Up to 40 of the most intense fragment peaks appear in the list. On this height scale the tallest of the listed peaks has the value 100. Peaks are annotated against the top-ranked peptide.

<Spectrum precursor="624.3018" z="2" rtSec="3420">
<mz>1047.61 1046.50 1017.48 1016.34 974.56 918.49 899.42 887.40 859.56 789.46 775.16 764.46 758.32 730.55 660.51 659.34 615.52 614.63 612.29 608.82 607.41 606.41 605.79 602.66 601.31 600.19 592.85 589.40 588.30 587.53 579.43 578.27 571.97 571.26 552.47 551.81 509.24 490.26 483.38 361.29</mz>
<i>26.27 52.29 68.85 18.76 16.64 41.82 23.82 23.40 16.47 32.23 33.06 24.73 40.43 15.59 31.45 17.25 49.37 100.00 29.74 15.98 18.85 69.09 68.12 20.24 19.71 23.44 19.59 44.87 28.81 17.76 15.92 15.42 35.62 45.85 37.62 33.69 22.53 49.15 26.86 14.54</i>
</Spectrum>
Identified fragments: y9 = 1017.48, y4 = 490.26, y5 = 589.40, y8 = 918.49, b7 = 758.32, y7 = 789.46, y6 = 660.51, b5 = 588.30, b8 = 887.40, y9(2+) = 509.24, b9 = 1016.34, b6 = 659.34, y3 = 361.29
Proposed peptide: VMVEEAVEEGR 0.99
Modifications: none
Elemental formula: C51H86N14O20S
Error: +2.2 ppm
Share of listed intensity explained: 33%
Backbone bonds with an ion: 8 of 10
Protein match: Probable lipase MIL1 (MIL1, P43564)
Measured neutral mass: 1246.589 Da

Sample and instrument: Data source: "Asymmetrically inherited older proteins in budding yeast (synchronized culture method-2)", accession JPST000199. Origin (species): Saccharomyces cerevisiae. Virgin G1 cells cell-surface biotinylated, one synchronized cycle with stable-isotope amino acid labelling of new proteins; mothers and daughters separated; proteins fractionated (24 fractions) and analysed by LC-MS/MS on LTQ Orbitrap. Proteolytic enzyme: trypsin. Instrument of acquisition: LTQ Orbitrap. Low-resolution MS/MS; allow 0.5 m/z on fragment masses.